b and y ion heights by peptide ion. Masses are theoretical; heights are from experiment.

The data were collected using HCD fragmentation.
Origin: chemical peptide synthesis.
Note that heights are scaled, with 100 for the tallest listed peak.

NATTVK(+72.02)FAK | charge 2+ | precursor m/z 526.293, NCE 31
147.113 62 y1
186.087 77 b2
218.150 28 y2
283.171 6 y4++
287.135 5 b3
365.218 27 y3
383.229 10 y6++
433.753 6 y7++
453.240 7 b8++
487.251 2 b5
565.334 68 y4
664.403 31 y5
765.451 70 y6
866.498 100 y7
937.535 12 y8

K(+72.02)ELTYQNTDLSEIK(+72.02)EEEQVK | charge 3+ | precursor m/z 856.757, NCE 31
147.113 92 y1
246.181 33 y2
330.166 90 b2
354.184 3 b5++
374.240 23 y3
418.213 10 b6++
443.250 56 b3
475.235 12 b7++
481.245 21 y7++
503.282 32 y4
525.759 2 b8++
537.787 29 y8++
544.298 31 b4
583.272 9 b9++
602.309 4 y9++
632.325 51 y5
683.330 4 b11++
702.367 6 y11++
707.361 41 b5
761.368 100 y6
810.404 3 y13++
835.420 55 b6
867.426 2 y14++
904.452 2 b14++
931.455 9 y15++
949.463 13 b7
961.484 93 y7
1033.494 6 b16++
1063.510 1 y17++
1074.568 57 y8
1165.537 27 b9
1203.610 30 y9
1278.621 7 b10
1290.642 27 y10
1365.653 5 b11
1403.726 9 y11
1494.696 2 b12
1518.753 10 y12
1607.780 4 b13
1619.801 2 y13

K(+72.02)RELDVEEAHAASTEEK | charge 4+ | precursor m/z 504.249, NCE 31
147.113 71 y1
243.637 6 b3++
276.155 38 y2
357.224 5 b2
357.693 18 b5++
405.198 6 y3
407.227 1 b6++
434.205 8 y12+++
436.709 9 y8++
486.267 100 b3
506.246 2 y4
536.749 9 y10++
593.278 16 y5
599.351 11 b4
601.270 32 y11++
650.804 2 y12++
664.315 4 y6
675.836 1 b11++
708.318 13 y13++
711.355 11 b12++
714.378 38 b5
735.352 22 y7
805.394 2 b14++
813.446 2 b6
872.411 7 y8
907.432 16 y16++
942.489 1 b7
1201.533 3 y11

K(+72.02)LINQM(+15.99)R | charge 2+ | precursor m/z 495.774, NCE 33
175.119 26 y1
271.171 1 b4++
314.207 42 b2
322.154 6 y2
339.174 1 y5++
427.292 15 b3
450.213 10 y3
541.334 1 b4
564.256 48 y4
677.340 100 y5
790.424 28 y6

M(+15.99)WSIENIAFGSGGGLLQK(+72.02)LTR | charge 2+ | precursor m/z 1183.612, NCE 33
175.119 12 y1
276.167 7 y2
334.122 47 b2
389.251 7 y3
421.154 22 b3
534.238 3 b4
589.367 10 y4
663.281 5 b5
717.425 9 y5
777.324 5 b6
830.509 10 y6
890.408 8 b7
943.594 3 y7
961.445 2 b8
1000.615 7 y8
1057.636 8 y9
1114.658 26 y10
1201.690 16 y11
1258.711 80 y12
1405.780 61 y13
1476.817 100 y14
1589.901 17 y15
1703.944 18 y16
1832.986 13 y17
1946.071 3 y18

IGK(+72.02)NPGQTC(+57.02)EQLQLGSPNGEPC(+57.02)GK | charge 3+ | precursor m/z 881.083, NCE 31
147.113 4 y1
171.113 7 b2
204.134 13 y2
291.666 1 b5++
371.229 65 b3
429.692 2 y8++
434.730 2 b8++
485.272 100 b4
501.719 2 y10++
582.325 4 b5
639.346 6 b6
643.296 2 b11++
647.282 5 y6
763.867 1 b13++
767.405 27 b7
848.920 1 b15++
868.452 13 b8
945.409 1 y9
1002.431 27 y10
1136.010 9 y21++
1157.526 2 b10
1219.557 1 b22++
1285.584 3 b11
1398.668 2 b12
1484.716 1 y14
1526.727 2 b13
1696.832 2 b15

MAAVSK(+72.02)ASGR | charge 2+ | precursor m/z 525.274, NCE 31
175.119 39 y1
203.085 56 b2
232.140 2 y2
274.122 70 b3
319.172 5 y3
339.182 16 y6++
373.190 11 b4
388.717 3 y7++
390.210 28 y4
424.235 5 y8++
460.222 7 b5
590.326 26 y5
677.358 100 y6
776.426 32 y7
847.463 58 y8
918.500 21 y9

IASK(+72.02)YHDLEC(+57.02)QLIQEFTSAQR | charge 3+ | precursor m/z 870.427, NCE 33
175.119 31 y1
185.128 22 b2
374.215 10 y3
461.247 17 y4
562.294 26 y5
709.363 39 y6
838.405 52 y7
887.426 15 b7
966.464 100 y8
1000.510 14 b8
1079.548 47 y9
1129.552 38 b9
1192.632 14 y10

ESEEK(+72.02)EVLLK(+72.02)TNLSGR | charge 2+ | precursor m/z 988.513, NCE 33
175.119 31 y1
217.082 8 b2
232.140 9 y2
319.172 24 y3
346.124 10 b3
432.257 12 y4
475.167 5 b4
546.299 17 y5
647.347 50 y6
675.283 14 b5
804.326 6 b6
847.463 81 y7
903.394 10 b7
960.547 98 y8
1073.631 100 y9
1172.700 68 y10
1301.742 52 y11
1501.858 17 y12

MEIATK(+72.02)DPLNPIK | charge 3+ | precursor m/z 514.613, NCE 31
147.113 54 y1
236.150 5 y4++
260.197 12 y2
261.090 55 b2
341.218 53 y6++
357.250 42 y3
374.174 27 b3
398.732 2 y7++
445.212 18 b4
471.293 34 y4
498.790 3 y8++
546.259 6 b5
584.377 13 y5
593.295 5 b10++
681.429 100 y6
796.456 48 y7
861.402 4 b7
996.572 2 y8
1168.657 1 y10

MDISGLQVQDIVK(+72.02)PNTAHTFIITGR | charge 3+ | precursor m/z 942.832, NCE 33
175.119 16 y1
232.140 4 y2
247.075 25 b2
333.188 8 y3
360.159 9 b3
446.272 9 y4
447.191 3 b4
472.769 2 y8++
504.212 11 b5
559.356 4 y5
615.833 3 y11++
617.296 5 b6
664.359 29 y12++
706.425 25 y6
745.355 3 b7
764.418 17 y13++
807.472 15 y7
813.952 4 y14++
844.423 6 b8
870.494 2 y15++
928.007 2 y16++
944.531 14 y8
992.037 5 y17++
1015.568 8 y9
1041.571 4 y18++
1105.600 2 y19++
1116.616 5 y10
1230.659 5 y11
1299.661 2 b12
1327.712 100 y12
1527.828 20 y13
1626.896 12 y14

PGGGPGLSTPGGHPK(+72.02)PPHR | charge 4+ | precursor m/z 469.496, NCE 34
137.082 1 y3+++
155.081 8 b2
175.119 18 y1
205.119 1 y3++
212.103 8 b3
253.645 5 y4++
269.124 16 b4
312.178 1 y2
333.182 1 y8+++
352.190 1 y9+++
353.703 1 y5++
366.177 5 b5
384.540 6 y10+++
402.230 18 y6++
409.231 7 y3
418.223 1 y11+++
423.199 48 b6
470.759 5 y7++
499.270 2 y8++
506.283 59 y4
527.781 9 y9++
536.283 13 b7
536.286 13 y15+++
576.307 57 y10++
623.315 4 b8
626.831 5 y11++
670.347 6 y12++
706.399 6 y5
803.452 100 y6
940.511 2 y7
997.533 1 y8
1054.554 4 y9
1151.607 2 y10